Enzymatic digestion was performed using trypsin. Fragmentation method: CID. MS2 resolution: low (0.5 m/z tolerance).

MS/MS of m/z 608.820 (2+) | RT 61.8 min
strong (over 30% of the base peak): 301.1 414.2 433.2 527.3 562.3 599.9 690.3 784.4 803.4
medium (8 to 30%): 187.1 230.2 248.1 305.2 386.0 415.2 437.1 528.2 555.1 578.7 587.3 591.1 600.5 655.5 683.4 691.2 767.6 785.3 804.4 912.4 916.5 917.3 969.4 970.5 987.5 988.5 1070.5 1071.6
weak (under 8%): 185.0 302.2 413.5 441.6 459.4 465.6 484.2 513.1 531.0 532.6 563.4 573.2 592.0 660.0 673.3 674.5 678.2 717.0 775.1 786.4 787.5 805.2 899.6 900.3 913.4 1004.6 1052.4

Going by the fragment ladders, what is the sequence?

Precursor: m/z 608.820; charge: 2+; neutral mass: 1215.625 Da.

The y ions, taken from the C-terminus, build up from water plus a proton (19.018):
y2 248.1: +229.1 = a gap consistent with D + N, or K/Q + T
y3 305.2: +57.1 = G
y4 433.2: +128.0 = K/Q
y5 562.3: +129.1 = E
y6 690.3: +128.0 = K/Q
y7 803.4: +113.1 = L/I
y8 916.5: +113.1 = L/I
y9 987.5: +71.0 = A
Gap between the last y ion and the whole peptide (MH+): 229.1 = a gap consistent with D + N, or K/Q + T

Here is the b series, read from the N-terminus and starting from a proton (1.007):
b2 301.1: +300.1 = a gap consistent with H + Y, or N + W
b3 414.2: +113.1 = L/I
b4 527.3: +113.1 = L/I
b5 655.5: +128.2 = K/Q
b6 784.4: +128.9 = E
b7 912.4: +128.0 = K/Q
b8 969.4: +57.0 = G
b9 1070.5: +101.1 = T
Going from the last b ion to the whole peptide (MH+ minus water): 128.1 = K/Q

Result: {229.1}ALL(K/Q)E(K/Q)GT(K/Q), incomplete where a mass is shown. L stands for leucine or isoleucine, which have the same mass.

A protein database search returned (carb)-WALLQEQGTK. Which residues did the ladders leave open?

229.1 Da is (carb)-W, whose residues add up to 229.085.
Calculated mass 1215.625 Da; observed 1215.625 Da.

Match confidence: good, 90%
Fragment annotation: y2 248.1, y3 305.2, y4 433.2, y5 562.3, y6 690.3, y7 803.4, y8 916.5, y9 987.5, b2 301.1, b3 414.2, b4 527.3, b5 655.5, b6 784.4, b7 912.4, b8 969.4, b9 1070.5, y6-17 673.3, y9-17 970.5, b9-18 1052.4, b1 or y2-18 230.2, prec-18(2+) 599.9, b4 iso1 528.2, y5 iso1 563.4, y6 iso1 691.2, b6 iso1 785.3, y7 iso1 804.4, b7 iso1 913.4, y8 iso1 917.3, y9 iso1 988.5, b9 iso1 1071.6